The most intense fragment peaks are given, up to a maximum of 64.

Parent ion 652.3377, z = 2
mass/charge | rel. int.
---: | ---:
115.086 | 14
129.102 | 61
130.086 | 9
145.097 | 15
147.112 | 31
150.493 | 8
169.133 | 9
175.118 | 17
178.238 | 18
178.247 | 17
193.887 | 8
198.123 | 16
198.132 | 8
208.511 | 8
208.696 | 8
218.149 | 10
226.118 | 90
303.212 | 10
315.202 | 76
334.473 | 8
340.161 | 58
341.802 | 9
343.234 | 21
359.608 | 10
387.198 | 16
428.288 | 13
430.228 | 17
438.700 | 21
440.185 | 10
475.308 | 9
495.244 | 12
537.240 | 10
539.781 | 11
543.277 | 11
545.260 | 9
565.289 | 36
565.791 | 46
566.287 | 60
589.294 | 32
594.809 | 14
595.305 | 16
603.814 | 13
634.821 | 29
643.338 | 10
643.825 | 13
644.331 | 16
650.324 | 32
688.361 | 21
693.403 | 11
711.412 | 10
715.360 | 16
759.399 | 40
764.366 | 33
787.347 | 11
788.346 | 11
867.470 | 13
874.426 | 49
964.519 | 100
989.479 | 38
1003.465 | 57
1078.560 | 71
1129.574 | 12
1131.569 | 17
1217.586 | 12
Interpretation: PQNPSSHQLPAK
Estimated probability: 0.99
Mods: none
Precursor error: -5.5 ppm
Explained intensity: 51%
Backbone bonds with an ion: 9 of 11
Measured neutral mass: 1302.661 Da
Cleavage: one end was not made by the enzyme
Fragment annotation: 129.102 [y1-H2O+], 130.086 [y1-NH3+], 147.112 [y1+], 198.123 [a2+], 218.149 [y2+], 226.118 [b2+], 315.202 [y3+], 340.161 [b3+], 428.288 [y4+], 438.700 [b8++], 440.185 [internal SSHQ], 495.244 [b9++], 537.240 [internal PSSHQ], 539.781 [y10++], 594.809 [y11-H2O++], 595.305 [y11-NH3++], 603.814 [y11++], 643.338 [parent-H2O++], 643.825 [parent-NH3++], 644.331 [parent-NH3++ 13C], 650.324 [internal PSSHQL], 693.403 [y6+], 867.470 [y8+], 964.519 [y9+], 989.479 [b9+], 1078.560 [y10+]

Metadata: Sample species: Prevotella intermedia ATCC 25611 = DSM 20706. Experimental condition: strain: ATCC 25611; medium: brain-heart infusion and tryptic soy broth with hemin, vitamin K and cysteine; time: 24 h growth. Protein digestion was performed with trypsin. Spectra were recorded on Orbitrap Fusion Lumos using HCD fragmentation.